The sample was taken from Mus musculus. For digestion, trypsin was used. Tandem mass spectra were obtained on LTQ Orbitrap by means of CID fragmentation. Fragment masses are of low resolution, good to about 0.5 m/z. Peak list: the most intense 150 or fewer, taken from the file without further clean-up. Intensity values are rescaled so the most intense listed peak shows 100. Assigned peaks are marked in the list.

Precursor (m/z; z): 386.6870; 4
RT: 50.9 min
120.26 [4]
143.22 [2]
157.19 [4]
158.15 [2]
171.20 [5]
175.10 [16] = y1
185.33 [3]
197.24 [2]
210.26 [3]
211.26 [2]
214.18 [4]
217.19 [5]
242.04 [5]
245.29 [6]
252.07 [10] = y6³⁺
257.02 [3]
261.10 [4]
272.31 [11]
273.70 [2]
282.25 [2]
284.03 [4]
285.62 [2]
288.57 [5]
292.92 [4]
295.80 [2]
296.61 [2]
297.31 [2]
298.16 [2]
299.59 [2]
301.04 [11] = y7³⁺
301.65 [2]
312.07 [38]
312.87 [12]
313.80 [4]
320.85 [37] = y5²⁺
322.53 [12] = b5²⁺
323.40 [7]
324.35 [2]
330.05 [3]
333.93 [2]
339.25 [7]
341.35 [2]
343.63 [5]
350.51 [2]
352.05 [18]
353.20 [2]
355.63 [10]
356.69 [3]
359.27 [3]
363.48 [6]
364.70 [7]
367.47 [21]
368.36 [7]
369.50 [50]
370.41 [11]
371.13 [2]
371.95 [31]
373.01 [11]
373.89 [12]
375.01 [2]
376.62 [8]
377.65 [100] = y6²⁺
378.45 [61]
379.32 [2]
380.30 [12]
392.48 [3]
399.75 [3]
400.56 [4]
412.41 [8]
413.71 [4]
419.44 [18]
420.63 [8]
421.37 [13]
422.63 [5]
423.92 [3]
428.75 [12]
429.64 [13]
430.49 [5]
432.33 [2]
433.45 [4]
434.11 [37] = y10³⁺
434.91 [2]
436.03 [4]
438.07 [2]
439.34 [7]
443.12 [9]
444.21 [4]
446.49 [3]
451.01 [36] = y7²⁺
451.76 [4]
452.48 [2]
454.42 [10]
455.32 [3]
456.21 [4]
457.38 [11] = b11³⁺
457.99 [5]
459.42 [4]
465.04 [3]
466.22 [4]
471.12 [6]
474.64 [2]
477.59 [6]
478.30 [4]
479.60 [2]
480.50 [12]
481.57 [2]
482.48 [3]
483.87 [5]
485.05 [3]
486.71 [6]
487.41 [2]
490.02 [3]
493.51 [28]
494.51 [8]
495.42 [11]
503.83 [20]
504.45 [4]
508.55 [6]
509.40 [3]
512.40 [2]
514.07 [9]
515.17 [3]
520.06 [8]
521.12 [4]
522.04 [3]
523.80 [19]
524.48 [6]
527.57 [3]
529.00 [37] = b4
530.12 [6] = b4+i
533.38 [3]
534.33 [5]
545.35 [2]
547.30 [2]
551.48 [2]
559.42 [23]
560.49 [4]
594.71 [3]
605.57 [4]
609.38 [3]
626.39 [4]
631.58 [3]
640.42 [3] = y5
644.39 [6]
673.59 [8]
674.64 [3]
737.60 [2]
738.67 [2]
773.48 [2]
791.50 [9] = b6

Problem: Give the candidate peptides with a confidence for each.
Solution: DEHFDFIQSHIR
Confidence: 0.90